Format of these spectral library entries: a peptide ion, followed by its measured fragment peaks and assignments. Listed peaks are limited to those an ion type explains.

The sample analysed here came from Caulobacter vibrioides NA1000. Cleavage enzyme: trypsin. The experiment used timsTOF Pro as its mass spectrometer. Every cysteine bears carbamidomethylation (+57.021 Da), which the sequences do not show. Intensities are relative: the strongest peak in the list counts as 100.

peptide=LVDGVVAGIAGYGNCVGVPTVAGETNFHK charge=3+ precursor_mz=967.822
328.189 8 b3
385.209 16 b4
456.285 27 a5
484.276 27 b5
583.347 13 b6
654.387 16 b7
678.845 7 y13 2+
711.399 9 b8
824.491 23 b9
832.399 11 y7
895.522 9 b10
1002.491 14 y9
1200.603 100 y11
1209.602 20 y24 2+
1299.662 9 y12
1786.861 10 y17
2077.977 44 y20
2248.078 77 y22
2319.118 64 y23
2517.265 11 y25
Conf.: 0.99